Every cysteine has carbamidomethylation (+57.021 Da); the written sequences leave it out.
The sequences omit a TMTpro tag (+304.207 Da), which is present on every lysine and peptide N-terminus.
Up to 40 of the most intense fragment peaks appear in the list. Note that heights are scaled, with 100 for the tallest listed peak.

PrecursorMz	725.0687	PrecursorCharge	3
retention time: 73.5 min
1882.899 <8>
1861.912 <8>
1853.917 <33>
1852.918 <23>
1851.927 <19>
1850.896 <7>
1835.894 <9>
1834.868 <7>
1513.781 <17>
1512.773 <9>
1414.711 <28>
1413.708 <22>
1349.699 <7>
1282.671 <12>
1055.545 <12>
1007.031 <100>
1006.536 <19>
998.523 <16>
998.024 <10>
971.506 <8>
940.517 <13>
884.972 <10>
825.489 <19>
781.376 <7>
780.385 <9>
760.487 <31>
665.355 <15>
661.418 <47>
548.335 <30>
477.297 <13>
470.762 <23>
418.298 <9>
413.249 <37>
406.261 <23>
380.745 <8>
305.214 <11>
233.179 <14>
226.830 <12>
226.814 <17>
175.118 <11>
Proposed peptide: TAALVMNIDDMSKR
Certainty: 0.99
Other candidates: n/a
Mods: only the fixed ones
Formula: C80[13C]14H163N21[15N]4O28S2
Theoretical neutral mass: 2172.1892 Da
Backbone bonds with an ion: 10 of 13
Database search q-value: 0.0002
Neutral mass: 2172.184 Da
Order not fixed by the main ion series: N7-I8, M11-K13
Fragment ions: 175.12 = y1, 305.21 = whole tag, 406.26 = b1, 413.25 = y4++, 470.76 = y5++, 477.30 = b2, 548.34 = b3, 661.42 = b4, 760.49 = b5, 825.49 = y4, 940.52 = y5, 1055.55 = y6, 1282.67 = y8, 1413.71 = y9, 1414.71 = y9 isotope, 1512.77 = y10

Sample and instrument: Peptides were produced with trypsin as the protease. Data were collected on Orbitrap Fusion Lumos.